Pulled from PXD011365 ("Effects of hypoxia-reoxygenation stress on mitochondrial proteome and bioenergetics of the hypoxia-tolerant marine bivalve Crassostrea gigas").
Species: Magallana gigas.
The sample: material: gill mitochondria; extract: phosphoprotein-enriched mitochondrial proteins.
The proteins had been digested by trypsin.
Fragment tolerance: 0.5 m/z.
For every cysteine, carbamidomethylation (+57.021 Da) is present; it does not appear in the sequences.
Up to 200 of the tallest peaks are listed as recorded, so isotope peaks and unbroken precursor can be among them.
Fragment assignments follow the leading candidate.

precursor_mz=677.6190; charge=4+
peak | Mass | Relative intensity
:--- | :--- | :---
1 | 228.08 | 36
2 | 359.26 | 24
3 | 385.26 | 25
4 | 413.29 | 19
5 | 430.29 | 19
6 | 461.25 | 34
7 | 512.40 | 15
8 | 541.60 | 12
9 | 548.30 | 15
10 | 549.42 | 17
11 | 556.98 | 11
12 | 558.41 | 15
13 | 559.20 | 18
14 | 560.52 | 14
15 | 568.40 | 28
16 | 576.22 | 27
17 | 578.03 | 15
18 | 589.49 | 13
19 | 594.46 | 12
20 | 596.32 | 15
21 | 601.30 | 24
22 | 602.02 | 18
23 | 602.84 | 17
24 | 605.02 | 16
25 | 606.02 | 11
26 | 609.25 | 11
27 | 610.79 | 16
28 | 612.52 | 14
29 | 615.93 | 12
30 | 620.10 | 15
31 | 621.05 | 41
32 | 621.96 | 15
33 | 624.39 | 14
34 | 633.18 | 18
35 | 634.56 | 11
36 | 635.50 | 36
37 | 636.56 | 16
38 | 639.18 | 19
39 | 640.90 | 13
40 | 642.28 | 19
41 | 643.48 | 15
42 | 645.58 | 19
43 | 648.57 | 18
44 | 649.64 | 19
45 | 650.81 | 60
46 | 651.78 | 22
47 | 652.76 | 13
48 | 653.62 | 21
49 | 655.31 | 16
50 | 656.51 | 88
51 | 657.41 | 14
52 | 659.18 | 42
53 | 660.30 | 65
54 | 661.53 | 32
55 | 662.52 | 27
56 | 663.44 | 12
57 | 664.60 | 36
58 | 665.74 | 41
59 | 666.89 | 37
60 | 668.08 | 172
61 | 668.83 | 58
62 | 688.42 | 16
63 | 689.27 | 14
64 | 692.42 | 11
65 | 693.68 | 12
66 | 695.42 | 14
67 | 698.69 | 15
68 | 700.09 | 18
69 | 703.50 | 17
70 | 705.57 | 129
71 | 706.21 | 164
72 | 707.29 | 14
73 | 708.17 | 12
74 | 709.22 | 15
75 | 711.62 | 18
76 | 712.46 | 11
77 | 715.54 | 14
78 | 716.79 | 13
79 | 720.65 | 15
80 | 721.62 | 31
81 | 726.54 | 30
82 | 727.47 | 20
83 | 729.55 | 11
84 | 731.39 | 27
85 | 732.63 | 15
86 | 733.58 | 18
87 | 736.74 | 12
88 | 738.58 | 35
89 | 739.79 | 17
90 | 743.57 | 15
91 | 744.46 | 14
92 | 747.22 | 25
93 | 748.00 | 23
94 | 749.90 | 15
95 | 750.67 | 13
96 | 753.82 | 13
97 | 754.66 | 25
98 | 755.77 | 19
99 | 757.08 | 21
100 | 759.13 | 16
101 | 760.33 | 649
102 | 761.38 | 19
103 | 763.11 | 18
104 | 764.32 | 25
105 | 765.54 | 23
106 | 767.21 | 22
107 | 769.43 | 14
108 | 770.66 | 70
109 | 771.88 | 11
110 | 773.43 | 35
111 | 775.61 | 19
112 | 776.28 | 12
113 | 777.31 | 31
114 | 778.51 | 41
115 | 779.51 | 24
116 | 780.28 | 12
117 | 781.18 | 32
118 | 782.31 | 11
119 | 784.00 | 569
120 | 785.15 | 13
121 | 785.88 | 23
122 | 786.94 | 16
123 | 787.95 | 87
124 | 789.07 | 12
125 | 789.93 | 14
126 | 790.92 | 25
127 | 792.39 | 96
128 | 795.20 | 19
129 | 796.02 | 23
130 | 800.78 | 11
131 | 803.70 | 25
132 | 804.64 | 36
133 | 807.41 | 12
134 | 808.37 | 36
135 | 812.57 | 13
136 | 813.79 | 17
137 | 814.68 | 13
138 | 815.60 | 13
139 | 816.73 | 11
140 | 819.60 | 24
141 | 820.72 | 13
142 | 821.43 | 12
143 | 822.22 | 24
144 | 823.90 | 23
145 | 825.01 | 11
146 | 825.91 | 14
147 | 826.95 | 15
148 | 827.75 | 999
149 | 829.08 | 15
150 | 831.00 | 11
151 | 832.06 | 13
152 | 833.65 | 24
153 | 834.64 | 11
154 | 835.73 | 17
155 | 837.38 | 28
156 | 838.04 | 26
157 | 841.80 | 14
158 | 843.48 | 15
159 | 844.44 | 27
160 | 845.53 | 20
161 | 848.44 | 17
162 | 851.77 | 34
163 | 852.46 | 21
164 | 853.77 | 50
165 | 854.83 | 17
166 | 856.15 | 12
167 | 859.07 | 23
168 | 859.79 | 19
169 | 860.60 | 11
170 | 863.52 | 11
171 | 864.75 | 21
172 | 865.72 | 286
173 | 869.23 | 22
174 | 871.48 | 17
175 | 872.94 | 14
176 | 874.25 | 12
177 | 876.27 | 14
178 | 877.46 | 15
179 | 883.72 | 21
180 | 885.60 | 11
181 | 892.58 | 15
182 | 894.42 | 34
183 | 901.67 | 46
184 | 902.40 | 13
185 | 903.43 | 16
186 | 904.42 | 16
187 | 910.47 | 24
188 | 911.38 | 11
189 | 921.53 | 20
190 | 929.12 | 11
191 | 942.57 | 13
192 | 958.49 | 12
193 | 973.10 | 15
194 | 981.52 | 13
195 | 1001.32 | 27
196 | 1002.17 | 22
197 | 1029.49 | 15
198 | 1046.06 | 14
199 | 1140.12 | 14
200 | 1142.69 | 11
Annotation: 726.54: y6; 910.47: y8; 901.67: y18²⁺; 668.08: y20³⁺; 760.33: y22³⁺; 784.00: y23³⁺; 827.75: y24³⁺; 865.72: y25³⁺; 228.08: b2; 359.26: b3; 706.21: b6 or y21³⁺; 911.38: y8+i
First choice: INMAYLSIVGSHAVNGVAALHSEIIK (very likely)
Precursor error: -2.1 ppm; Share of listed intensity explained: 43%; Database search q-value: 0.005; Precursor neutral mass: 2706.447 Da